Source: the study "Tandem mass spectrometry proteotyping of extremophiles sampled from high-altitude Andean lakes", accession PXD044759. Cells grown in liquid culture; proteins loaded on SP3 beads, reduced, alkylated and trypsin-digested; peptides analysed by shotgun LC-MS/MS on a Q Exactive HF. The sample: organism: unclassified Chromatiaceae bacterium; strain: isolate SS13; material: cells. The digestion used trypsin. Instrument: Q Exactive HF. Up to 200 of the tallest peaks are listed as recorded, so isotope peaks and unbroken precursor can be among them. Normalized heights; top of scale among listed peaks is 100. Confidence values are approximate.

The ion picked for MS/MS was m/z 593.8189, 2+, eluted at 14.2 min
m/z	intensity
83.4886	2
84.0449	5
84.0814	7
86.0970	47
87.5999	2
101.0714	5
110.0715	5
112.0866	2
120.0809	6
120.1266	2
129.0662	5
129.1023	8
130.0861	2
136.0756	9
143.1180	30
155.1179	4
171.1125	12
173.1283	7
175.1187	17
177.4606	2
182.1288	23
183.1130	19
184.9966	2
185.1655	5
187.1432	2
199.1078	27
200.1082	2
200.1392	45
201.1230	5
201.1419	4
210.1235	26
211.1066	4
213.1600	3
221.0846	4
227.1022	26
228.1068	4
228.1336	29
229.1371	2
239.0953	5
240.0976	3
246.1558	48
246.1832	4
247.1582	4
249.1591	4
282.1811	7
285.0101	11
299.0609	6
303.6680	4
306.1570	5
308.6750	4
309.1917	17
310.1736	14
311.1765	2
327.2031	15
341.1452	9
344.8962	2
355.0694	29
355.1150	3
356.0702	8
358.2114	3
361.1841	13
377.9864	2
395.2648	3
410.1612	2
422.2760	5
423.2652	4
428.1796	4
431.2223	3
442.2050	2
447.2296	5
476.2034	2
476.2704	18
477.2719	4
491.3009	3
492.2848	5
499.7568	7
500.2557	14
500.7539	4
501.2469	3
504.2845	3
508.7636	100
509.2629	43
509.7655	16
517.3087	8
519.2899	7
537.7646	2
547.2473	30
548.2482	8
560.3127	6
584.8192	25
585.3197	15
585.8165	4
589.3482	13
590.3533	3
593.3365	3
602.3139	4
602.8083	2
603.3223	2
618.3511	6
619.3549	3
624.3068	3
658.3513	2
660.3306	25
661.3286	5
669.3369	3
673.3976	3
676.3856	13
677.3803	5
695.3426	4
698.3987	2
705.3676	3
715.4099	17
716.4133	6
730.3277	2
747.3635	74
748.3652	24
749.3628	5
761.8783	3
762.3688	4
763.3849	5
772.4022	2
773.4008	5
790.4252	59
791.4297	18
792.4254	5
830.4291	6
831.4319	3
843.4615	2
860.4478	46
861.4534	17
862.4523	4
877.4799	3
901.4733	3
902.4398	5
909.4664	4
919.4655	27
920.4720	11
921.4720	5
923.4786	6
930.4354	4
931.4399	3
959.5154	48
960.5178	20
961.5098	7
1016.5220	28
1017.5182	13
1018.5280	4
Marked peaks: immonium Q-NH3 84.0449, immonium L/I 86.0970, a1 101.0714, immonium R-NH3 112.0866, internal LS-CO 173.1283, y1 175.1187, internal LS-H2O 183.1130, internal VL-CO 185.1655, a2 200.1392, internal LS 201.1230, a2 isotope 201.1419, b2-H2O 210.1235, b2-NH3 211.1066, internal VL 213.1600, b2 228.1336, b2 isotope 229.1371, y2 246.1558, y2 isotope 247.1582, b3-H2O 309.1917, b3-NH3 310.1736, b3-NH3 isotope 311.1765, b3 327.2031, y3 361.1841, b4-H2O 422.2760, y5 547.2473, y5 isotope 548.2482, precursor-H2O(2+) 584.8192, precursor-H2O(2+) isotope 585.3197, precursor-H2O(2+) 2nd isotope 585.8165, y6 660.3306, y6 isotope 661.3286, y7 747.3635, y7 isotope 748.3652, y7 2nd isotope 749.3628, y8 860.4478, y8 isotope 861.4534, y8 2nd isotope 862.4523, b9-H2O 923.4786, y9 959.5154, y9 isotope 960.5178
First choice: QVVLSIADDAR (90%)
Mods: none
Molecular formula: C50H87N15O18
Calculated monoisotopic mass: 1185.6354 Da
Share of listed intensity explained: 44%
Bond coverage: 8 of 10
Residues whose order the peaks leave open: Q1-V2, A7-D8